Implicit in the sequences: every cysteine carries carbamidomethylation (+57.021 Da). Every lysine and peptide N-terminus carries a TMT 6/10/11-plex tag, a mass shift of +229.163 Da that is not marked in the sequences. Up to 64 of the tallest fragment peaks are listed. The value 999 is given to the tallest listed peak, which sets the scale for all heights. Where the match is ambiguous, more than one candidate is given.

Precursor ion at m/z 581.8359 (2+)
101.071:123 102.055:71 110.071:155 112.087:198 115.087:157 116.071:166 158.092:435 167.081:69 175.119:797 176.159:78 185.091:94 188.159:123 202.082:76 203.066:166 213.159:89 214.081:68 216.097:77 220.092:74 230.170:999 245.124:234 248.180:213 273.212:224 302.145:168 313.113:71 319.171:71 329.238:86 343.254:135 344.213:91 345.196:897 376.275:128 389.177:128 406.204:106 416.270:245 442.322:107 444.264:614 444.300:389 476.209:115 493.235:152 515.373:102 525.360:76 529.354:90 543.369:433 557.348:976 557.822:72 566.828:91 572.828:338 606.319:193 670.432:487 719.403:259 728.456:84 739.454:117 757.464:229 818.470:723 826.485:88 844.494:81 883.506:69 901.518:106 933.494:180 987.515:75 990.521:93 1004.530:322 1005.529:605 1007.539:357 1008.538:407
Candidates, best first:
#1 DVLLSSGSR	99%
Modified residues: only the fixed ones
Intensity explained: 61%
Taxon: Mus musculus
Measured neutral mass: 1161.657 Da
Fragment assignments: y1 175.119 | y3 319.171 | y4 406.204 | y5 493.235 | y6 606.319 | y7 719.403 | y8 818.470 | b1 345.196 | b2 444.264 | b3 557.348 | b4 670.432 | b5 757.464 | b6 844.494 | b7 901.518 | y1-NH3 158.092 | y2-NH3 245.124 | y3-NH3 302.145 | y4-NH3 389.177 | y5-NH3 476.209 | b5-H2O 739.454 | b6-H2O 826.485 | b7-H2O 883.506 | a2 416.270 | a3 529.354 | precursor-H2O 2+ 572.828 | VL internal 213.159 | immonium R-NH3 112.087 | tag ion 230.170

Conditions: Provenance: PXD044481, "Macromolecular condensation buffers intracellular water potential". organism=Mus musculus. Sample conditions: material: primary lung fibroblasts; tmt channels: control, hypoosmotic, hyperosmotic, low temperature, high temperature (duplicates) mixed in one run. The digest was prepared with trypsin. Fragmentation: HCD; instrument: Q Exactive.